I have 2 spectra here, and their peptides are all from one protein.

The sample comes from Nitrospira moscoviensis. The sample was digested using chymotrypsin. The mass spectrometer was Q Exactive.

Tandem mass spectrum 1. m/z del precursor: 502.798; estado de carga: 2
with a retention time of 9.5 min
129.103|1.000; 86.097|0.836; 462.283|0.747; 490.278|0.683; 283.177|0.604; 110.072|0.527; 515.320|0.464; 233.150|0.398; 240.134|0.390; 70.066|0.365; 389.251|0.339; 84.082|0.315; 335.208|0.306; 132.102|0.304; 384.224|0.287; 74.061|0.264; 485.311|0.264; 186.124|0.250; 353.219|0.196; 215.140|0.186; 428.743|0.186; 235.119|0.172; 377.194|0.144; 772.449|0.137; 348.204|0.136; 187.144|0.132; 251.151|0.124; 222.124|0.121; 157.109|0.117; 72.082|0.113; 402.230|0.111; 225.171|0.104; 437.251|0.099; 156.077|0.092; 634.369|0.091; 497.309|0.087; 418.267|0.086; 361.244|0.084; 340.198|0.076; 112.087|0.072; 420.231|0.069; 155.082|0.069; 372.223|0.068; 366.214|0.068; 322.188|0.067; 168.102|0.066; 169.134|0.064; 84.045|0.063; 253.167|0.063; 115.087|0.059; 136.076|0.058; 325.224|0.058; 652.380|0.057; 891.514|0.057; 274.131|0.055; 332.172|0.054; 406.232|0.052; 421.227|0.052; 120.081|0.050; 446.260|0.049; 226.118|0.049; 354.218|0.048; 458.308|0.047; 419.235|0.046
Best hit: [-17.0265]-QKIHPGKTL
Match confidence: near certain, 99%
Also possible: none
Matched peaks: 132.10 -> y_1, 233.15 -> y_2, 361.24 -> y_3, 418.27 -> y_4, 515.32 -> y_5, 652.38 -> y_6, 240.13 -> b_2, 353.22 -> b_3, 490.28 -> b_4, 772.45 -> b_7, 437.25 -> b_8^2, 215.14 -> y_2-18, 497.31 -> y_5-18, 634.37 -> y_6-18, 222.12 -> b_2-18, 335.21 -> b_3-18, 428.74 -> b_8-17^2, 84.05 -> a_1, 325.22 -> a_3, 462.28 -> a_4, 155.08 -> internal-PG, 186.12 -> internal-GK, 235.12 -> internal-HP, 251.15 -> internal-IH, 283.18 -> internal-PGK, 348.20 -> internal-IHP, 384.22 -> internal-PGKT, 70.07 -> imm P, 74.06 -> imm T, 84.08 -> imm K-17, 86.10 -> imm L/I, 110.07 -> imm H

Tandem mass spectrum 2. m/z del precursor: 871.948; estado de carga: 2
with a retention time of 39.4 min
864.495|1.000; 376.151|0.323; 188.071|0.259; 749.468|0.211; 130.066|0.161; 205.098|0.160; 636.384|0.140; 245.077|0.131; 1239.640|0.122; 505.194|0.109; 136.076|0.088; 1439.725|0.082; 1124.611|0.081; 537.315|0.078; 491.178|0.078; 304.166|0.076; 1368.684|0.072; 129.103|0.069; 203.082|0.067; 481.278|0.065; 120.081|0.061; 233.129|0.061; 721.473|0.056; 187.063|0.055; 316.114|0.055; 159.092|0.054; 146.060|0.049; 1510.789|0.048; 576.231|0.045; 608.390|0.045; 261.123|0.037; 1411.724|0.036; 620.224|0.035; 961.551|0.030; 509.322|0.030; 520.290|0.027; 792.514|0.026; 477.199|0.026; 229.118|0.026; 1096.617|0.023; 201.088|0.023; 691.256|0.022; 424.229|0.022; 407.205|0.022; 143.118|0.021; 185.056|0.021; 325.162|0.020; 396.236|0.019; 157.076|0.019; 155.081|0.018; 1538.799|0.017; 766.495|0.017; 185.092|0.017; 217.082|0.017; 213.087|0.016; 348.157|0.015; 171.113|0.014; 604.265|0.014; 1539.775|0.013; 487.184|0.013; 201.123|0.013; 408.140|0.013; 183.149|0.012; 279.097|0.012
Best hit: [-17.0265]-QGRVIVLDPYDEAVW
Match confidence: near certain, 99%
Also possible: none
Matched peaks: 205.10 -> y_1, 304.17 -> y_2, 325.16 -> b_3, 424.23 -> b_4, 537.32 -> b_5, 636.38 -> b_6, 749.47 -> b_7, 864.50 -> b_8, 961.55 -> b_9, 481.28 -> b_9^2, 1124.61 -> b_10, 1239.64 -> b_11, 1368.68 -> b_12, 1439.73 -> b_13, 1538.80 -> b_14, 407.21 -> b_4-17, 520.29 -> b_5-17, 396.24 -> a_4, 509.32 -> a_5, 608.39 -> a_6, 721.47 -> a_7, 1096.62 -> a_10, 1411.72 -> a_13, 1510.79 -> a_14, 143.12 -> internal-AV-28, 171.11 -> internal-AV, 185.09 -> internal-DP-28, 201.09 -> internal-EA, 201.12 -> internal-LD-28, 213.09 -> internal-DP, 217.08 -> internal-DE-28, 229.12 -> internal-LD, 233.13 -> internal-PY-28, 245.08 -> internal-DE, 261.12 -> internal-PY, 279.10 -> internal-YD, 316.11 -> internal-DEA, 376.15 -> internal-DPY, 408.14 -> internal-YDE, 491.18 -> internal-DPYD, 505.19 -> internal-PYDE, 576.23 -> internal-PYDEA, 136.08 -> imm Y, 159.09 -> imm W

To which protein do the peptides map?
Uncharacterized protein (NITMOv2_4475, A0A0K2GIZ3).

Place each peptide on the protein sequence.
QGRVIVLDPYDEAVW (46-60), QKIHPGKTL (77-85).

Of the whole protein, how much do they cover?
They cover 24 of 218 residues (11%).